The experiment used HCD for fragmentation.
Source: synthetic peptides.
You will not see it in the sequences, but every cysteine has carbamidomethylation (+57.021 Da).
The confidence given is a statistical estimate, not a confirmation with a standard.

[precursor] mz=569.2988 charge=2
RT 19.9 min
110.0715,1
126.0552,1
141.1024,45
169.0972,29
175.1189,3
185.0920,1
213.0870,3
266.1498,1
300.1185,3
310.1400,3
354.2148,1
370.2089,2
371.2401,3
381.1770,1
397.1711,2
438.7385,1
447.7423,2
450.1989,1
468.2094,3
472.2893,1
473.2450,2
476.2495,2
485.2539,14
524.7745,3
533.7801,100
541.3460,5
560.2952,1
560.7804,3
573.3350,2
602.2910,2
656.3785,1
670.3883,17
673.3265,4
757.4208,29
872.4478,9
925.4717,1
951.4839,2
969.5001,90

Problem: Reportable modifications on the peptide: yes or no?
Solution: No modifications to list.

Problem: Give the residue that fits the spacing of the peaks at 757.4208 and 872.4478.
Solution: Peak-to-peak difference 115.0270; matches aspartate (D), residue mass 115.0269.

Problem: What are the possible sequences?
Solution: APPDSPTTPVR
Confidence: 0.99

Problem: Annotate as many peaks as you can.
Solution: 141.1024 a2 | 169.0972 b2 | 175.1189 y1 | 185.0920 internal SP | 213.0870 internal PD | 266.1498 b3 | 300.1185 internal PDS | 310.1400 internal PPD | 354.2148 y3-NH3 | 370.2089 y7-H2O^2+ | 371.2401 y3 | 381.1770 b4 | 397.1711 internal PPDS | 450.1989 b5-H2O | 468.2094 b5 | 472.2893 y4 | 476.2495 y9-H2O^2+ | 485.2539 y9^2+ | 524.7745 y10-H2O^2+ | 533.7801 y10^2+ | 560.2952 prec-H2O^2+ | 560.7804 prec-NH3^2+ | 573.3350 y5 | 670.3883 y6 | 757.4208 y7 | 872.4478 y8 | 951.4839 y9-H2O | 969.5001 y9

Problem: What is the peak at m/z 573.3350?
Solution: The ion observed at m/z 573.3350 is y5. It represents the last 5 residues (TTPVR), charge 1+.